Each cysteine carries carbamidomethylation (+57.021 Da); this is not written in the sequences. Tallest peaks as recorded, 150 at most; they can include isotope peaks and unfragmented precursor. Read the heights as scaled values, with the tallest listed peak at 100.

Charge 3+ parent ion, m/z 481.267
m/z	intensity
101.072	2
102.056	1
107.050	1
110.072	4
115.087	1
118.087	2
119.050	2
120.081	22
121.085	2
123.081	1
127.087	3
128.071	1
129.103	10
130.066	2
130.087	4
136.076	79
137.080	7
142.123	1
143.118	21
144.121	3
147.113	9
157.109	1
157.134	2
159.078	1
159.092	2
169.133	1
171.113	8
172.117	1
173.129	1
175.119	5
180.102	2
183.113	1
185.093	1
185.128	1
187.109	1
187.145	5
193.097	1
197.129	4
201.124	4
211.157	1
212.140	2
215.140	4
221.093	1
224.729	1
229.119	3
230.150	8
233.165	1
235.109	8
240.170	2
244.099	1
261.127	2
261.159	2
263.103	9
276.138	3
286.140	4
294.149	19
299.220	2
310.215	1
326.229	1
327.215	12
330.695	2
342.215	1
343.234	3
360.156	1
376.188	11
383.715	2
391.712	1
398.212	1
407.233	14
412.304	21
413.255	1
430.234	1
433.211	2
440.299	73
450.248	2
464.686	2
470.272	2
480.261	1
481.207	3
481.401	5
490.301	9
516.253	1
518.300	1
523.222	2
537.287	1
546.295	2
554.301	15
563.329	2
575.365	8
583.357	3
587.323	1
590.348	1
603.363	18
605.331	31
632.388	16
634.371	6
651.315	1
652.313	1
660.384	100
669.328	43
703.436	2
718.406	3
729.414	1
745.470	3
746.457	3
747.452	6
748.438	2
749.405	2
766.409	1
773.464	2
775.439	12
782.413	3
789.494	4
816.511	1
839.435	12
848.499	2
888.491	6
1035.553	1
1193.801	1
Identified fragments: y1 +K = 147.11 | y2 +M(ox) = 294.15 | y3 +L = 407.23 | y4 +F = 554.30 | y5 +D = 669.33 | y6 +I = 782.41 | y6++ = 391.71 | y7 +G = 839.44 | b3 +RVA = 327.22 | b4 +L = 440.30 | b5 +Y = 603.36 | b6 +G = 660.38 | b6++ = 330.70 | b7 +I = 773.46 | b8 +D = 888.49 | y1-H2O = 129.10 | y1-NH3 = 130.09 | y2-CH4SO = 230.15 | y2-H2O = 276.14 | y3-CH4SO = 343.23 | y4-CH4SO = 490.30 | y5-CH4SO = 605.33 | y5-H2O = 651.32 | y7-CH4SO = 775.44 | b4-NH3++ = 212.14 | a3 = 299.22 | a4 = 412.30 | a5 = 575.37 | a6 = 632.39 | a7 = 745.47 | internal-VA-CO = 143.12 | internal-AL-CO = 157.13 | internal-VA = 171.11 | internal-AL = 185.13 | internal-YG-CO = 193.10 | internal-ID-CO = 201.12 | internal-YG = 221.09 | internal-ID = 229.12 | internal-FL-CO = 233.17 | internal-DF-CO = 235.11 | internal-LM(ox) = 261.13 | internal-FL = 261.16 | internal-DF = 263.10 | internal-GID = 286.14 | internal-IDF = 376.19 | internal-GIDF = 433.21 | internal-DFLM(ox) = 523.22 | F immonium = 120.08 | Y immonium = 136.08 | F immonium 13C = 121.09 | Y immonium 13C = 137.08 | internal-VA-CO 13C = 144.12 | internal-VA 13C = 172.12
Possible identities:
#1 RVALYGIDFLM(ox)K (0.99)
Monoisotopic mass: 1440.7799 Da

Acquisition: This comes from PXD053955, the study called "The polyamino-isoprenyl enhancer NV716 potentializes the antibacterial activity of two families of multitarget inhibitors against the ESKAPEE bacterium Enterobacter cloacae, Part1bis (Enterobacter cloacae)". The sample is from Enterobacter cloacae. Conditions of this sample: strain: ATCC 23355; material: cell lysate; extract: streptavidin enrichment of click-labelled proteins. The proteins had been digested by trypsin. Instrument: Q Exactive Plus. Fragment m/z values are singly charged equivalents where a charge could be assigned, and as recorded otherwise.